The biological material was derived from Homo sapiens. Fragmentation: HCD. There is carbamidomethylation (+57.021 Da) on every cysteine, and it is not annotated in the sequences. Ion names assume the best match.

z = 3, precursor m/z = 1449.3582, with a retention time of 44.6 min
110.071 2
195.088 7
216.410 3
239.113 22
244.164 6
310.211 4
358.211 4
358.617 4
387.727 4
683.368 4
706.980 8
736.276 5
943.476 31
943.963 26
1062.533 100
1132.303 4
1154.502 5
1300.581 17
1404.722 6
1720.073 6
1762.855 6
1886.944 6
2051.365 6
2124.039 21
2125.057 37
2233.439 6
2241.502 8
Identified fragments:
Imm-H 110.07
int. TH 239.11
y(2) 244.16
int. PVL 310.21
y(3) 358.21
y(15)^2+ 943.48
y(17)^2+ 1062.53
y(10) 1300.58
y(17) 2124.04
y(17) 13C 2125.06
Hits:
  SYGSWYQHVQEWWELSRTHPVLYLFYEDMKENPK, tentative
Precursor neutral mass: 4345.053 Da